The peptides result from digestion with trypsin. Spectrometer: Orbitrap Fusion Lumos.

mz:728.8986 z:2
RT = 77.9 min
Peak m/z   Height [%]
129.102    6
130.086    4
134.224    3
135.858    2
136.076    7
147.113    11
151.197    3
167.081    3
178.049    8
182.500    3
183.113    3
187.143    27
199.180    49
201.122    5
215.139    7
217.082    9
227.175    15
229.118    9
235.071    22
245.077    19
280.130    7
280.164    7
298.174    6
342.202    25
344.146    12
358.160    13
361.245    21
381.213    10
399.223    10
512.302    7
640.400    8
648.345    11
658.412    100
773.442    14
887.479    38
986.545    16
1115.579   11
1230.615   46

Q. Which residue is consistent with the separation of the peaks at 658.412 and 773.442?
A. The peaks are 115.030 apart, matching aspartate (D) with residue mass 115.027.

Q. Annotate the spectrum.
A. 147.11 y1, 361.25 y3, 658.41 y6, 773.44 y7, 887.48 y8, 986.55 y9, 1115.58 y10, 1230.62 y11, 227.18 b2, 342.20 b3, 129.10 y1-H2O, 130.09 y1-NH3, 640.40 y6-H2O, 199.18 a2, 183.11 int(SI-H2O), 187.14 int(IT-CO), 201.12 int(SI), 215.14 int(IT), 217.08 int(DE-CO), 229.12 int(LD), 245.08 int(DE), 280.16 int(PSI-H2O), 298.17 int(PSI), 344.15 int(DEV), 358.16 int(LDE), 399.22 int(PSIT)

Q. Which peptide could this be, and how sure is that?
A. LLDEVNDPSITLK - high

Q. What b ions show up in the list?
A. b2 and b3.